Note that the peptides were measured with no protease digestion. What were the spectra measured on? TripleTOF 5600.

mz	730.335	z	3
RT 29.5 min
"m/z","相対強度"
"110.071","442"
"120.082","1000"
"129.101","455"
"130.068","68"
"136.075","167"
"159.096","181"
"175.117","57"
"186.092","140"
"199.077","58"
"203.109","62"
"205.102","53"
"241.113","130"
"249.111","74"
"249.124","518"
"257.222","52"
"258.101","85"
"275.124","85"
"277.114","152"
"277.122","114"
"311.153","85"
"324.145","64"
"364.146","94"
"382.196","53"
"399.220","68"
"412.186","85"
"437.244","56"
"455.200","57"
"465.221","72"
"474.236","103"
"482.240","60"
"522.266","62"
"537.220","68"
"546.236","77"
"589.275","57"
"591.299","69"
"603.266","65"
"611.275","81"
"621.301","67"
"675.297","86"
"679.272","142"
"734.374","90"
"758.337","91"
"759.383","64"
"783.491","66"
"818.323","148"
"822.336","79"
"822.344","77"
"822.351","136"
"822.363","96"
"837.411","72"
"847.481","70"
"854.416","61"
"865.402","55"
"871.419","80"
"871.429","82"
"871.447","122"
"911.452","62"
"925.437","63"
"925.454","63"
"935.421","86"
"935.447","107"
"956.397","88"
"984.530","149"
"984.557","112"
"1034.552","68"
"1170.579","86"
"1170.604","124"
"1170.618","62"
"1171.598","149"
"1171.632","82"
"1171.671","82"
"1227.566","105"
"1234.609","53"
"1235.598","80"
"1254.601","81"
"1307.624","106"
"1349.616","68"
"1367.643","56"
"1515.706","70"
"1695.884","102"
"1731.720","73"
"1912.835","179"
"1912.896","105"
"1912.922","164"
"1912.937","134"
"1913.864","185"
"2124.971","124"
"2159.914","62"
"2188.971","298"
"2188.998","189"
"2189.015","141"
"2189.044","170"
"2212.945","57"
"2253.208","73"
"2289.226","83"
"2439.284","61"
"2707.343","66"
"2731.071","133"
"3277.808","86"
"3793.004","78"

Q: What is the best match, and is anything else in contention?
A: FESWMHHWLLFEM[Oxidation]SRH
Match confidence: 98%

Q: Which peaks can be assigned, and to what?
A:
| m/z | ion |
|---|---|
| 120.08 | Imm-F |
| 249.12 | a2 |
| 110.07 | Imm-H |
| 2189.00 | precursor |
| 1171.60 | y9-CH4SO iso1 |
| 984.53 | y8-CH4SO |
| 818.32 | b6 |
| 822.35 | y6 |
| 1170.60 | y9-CH4SO |
| 871.45 | y7-CH4SO |
| 277.12 | b2 |
| 935.45 | y7 |
| 1912.90 | y14 |
| 822.36 | b12 2+ |
| 364.15 | b3 |
| 675.30 | y5 |
| 546.24 | y4 |
| 1349.62 | b10-H2O |
| 1367.64 | b10 |
| 1234.61 | y9 |

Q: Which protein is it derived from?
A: HLA class II histocompatibility antigen gamma chain (CD74, P04233), residues 181 to 196.

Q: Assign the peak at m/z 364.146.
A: m/z 364.146: b3, the first 3 residues (FES), charge 1+.